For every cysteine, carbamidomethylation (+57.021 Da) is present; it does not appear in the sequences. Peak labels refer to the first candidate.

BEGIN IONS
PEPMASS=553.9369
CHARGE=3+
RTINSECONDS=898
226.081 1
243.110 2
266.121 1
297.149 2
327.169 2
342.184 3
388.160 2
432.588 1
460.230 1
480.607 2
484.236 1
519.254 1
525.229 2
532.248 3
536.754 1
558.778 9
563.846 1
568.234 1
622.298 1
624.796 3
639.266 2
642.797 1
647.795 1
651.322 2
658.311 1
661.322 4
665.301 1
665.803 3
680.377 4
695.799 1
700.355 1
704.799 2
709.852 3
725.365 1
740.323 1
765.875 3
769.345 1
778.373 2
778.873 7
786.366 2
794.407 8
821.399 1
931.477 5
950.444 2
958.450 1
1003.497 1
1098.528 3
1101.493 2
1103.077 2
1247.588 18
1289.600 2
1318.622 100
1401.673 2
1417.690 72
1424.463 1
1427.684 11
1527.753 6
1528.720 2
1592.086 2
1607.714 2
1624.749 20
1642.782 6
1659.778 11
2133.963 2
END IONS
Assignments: y7 (794.407), y8 +H (931.477), y10++ +NA (558.778), y11 +M (1247.588), y12 +A (1318.622), y13 +V (1417.690), b2 +NQ (243.110), b3 +V (342.184), y10-H2O (1098.528), y13-H2O++ (700.355), y14-H2O (1527.753), y14-NH3 (1528.720), b2-NH3 (226.081), b10-H2O++ (532.248)
Top hit: NQVAMNAHNTVFDAK
Conf.: 90%
PTMs: none
Chemical formula: C70H110N22O23S
Monoisotopic mass: 1658.7835 Da
Precursor error: +3.2 ppm
Bond coverage: 6 of 14
Precursor neutral mass: 1658.789 Da
Stretches of unproven order: N1-Q2, N6-A7, N9-K15

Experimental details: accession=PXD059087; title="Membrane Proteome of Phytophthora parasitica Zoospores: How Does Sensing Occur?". This one is from Phytophthora nicotianae. Sample details: material: zoospore flagella membrane fraction; time: zoospore stage; medium: V8 liquid medium, then 2% water agar for 7 days, zoospores released in water; extract: membrane-enriched (Mem-PER), SDS-PAGE gel band in-gel tryptic digest. The proteins were cleaved with trypsin. The spectra were recorded on timsTOF Pro.